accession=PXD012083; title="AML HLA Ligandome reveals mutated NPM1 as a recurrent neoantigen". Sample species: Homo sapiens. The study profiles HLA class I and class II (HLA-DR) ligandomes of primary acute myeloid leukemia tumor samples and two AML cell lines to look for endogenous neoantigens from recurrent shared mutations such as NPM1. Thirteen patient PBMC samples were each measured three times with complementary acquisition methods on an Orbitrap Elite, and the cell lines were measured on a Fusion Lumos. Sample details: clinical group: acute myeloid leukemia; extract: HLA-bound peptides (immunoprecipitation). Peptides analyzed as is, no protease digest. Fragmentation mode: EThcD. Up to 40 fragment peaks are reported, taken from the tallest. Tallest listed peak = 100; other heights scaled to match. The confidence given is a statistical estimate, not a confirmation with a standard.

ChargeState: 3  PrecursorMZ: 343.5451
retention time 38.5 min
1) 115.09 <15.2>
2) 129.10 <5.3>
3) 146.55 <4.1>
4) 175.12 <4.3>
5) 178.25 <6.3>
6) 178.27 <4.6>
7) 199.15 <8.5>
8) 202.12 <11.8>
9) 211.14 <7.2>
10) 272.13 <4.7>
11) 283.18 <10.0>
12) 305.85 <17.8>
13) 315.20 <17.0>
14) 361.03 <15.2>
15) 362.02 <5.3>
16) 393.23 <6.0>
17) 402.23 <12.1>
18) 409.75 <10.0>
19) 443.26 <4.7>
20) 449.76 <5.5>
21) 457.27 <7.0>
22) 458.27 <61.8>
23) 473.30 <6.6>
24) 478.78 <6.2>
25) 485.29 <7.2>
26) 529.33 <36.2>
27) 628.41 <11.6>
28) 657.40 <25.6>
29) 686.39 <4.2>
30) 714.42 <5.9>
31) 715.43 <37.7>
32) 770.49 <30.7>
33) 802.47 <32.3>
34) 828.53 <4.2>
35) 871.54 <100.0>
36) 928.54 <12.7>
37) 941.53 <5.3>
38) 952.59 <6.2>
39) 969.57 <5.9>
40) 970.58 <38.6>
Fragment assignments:
175.12: y1
409.75: y7++
458.27: y8++
305.85: y8+++
529.33: z4
715.43: z6
802.47: z7
211.14: b2
315.20: c3
402.23: c4
657.40: c6
770.49: c7
871.54: c8
714.42: y6-NH3
449.76: y8-NH3++
272.13: int PSS
Match: IPSSVRITR 0.99
Mods: none | Molecular formula: C44H81N15O13 | Calculated mass: 1027.6138 Da | Precursor error: -0.3 ppm | Intensity explained: 66% | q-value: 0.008 | Protein: Disks large-associated protein 5 (DLGAP5, Q15398) | Location: 146-154 | Observed mass: 1027.613 Da | Order taken from the database: none